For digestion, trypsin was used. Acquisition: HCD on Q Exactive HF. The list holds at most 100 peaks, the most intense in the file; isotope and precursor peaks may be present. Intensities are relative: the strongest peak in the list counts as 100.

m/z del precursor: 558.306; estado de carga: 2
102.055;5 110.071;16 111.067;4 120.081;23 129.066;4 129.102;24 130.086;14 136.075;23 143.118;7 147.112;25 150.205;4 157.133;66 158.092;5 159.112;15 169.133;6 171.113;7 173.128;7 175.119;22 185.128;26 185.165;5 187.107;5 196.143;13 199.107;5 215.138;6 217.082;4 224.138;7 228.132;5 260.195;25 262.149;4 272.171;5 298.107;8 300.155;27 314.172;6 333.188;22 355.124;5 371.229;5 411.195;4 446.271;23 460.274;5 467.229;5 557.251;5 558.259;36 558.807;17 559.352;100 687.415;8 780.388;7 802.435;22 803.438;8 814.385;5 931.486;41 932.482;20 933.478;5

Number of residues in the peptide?
10 residues in total.

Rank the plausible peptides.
{"AIEDQLIASR": "very high"}

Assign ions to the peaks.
{"175.12": "y1", "262.15": "y2", "333.19": "y3", "446.27": "y4", "687.42": "y6", "802.44": "y7", "931.49": "y8", "185.13": "b2", "314.17": "b3", "158.09": "y1-17", "157.13": "a2", "102.06": "Imm-E", "803.44": "y7 iso1", "932.48": "y8 iso1", "933.48": "y8 iso2"}

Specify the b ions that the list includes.
b2 and b3.

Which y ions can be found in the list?
y1, y2, y3, y4, y6, y7 and y8.

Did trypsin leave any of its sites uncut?
Zero.

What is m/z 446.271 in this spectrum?
Ion: y4. m/z: 446.271. Corresponds to the last 4 residues (IASR), charge 1+.